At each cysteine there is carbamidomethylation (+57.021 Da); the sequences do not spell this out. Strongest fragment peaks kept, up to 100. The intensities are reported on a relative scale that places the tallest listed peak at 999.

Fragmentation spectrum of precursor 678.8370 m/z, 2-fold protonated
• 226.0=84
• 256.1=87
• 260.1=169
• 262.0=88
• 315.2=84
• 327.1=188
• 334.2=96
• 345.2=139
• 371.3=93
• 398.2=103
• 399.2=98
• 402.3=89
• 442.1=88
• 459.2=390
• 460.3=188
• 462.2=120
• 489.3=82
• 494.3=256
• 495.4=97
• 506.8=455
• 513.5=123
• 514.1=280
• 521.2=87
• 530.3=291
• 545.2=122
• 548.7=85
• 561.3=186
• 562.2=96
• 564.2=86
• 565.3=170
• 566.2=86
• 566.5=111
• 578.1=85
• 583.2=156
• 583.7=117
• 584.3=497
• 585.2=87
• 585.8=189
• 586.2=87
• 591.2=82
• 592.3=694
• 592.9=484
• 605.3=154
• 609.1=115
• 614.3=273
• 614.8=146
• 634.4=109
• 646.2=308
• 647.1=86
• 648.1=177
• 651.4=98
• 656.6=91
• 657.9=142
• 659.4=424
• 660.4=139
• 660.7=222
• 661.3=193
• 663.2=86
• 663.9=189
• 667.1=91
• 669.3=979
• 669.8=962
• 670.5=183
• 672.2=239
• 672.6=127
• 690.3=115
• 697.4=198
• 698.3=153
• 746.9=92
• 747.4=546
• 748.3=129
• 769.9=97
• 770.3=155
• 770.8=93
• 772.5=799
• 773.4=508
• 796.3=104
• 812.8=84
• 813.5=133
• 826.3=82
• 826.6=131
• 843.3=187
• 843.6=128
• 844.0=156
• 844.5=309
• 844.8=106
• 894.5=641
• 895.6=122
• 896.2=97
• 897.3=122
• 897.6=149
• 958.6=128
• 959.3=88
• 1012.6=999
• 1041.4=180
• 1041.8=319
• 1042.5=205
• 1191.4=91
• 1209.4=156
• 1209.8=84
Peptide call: GDPQWLEAGVQR picked at isotope +1 (0.90); else ADSAPEVDLNGLR (0.05)
More than one sequence is compatible with the scan.
Calculated monoisotopic mass: 1354.6630 Da
Matched intensity: 26%
Cleavages seen: 7 of 11
Fragment matches (best match):
- 398.2: b4
- 402.3: y3
- 459.2: y4
- 530.3: y5
- 584.3: b5
- 585.2: b5+i
- 592.3: y10^2
- 659.4: y6
- 660.4: y6+i
- 669.3: p-H2O^2
- 697.4: b6
- 772.5: y7
- 773.4: y7+i
- 958.6: y8

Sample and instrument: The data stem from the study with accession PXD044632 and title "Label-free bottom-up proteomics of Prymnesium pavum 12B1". Derived from Prymnesium parvum. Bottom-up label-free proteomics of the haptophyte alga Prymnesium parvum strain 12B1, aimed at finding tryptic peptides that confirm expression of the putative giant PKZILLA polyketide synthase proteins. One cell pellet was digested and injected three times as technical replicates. Conditions of this sample: strain: 12B1; material: lyophilized cell pellet; extract: tryptic peptides (urea/SDS lysate). Protease used: trypsin. Measured on Orbitrap Fusion (CID). Fragment tolerance: 0.5 m/z.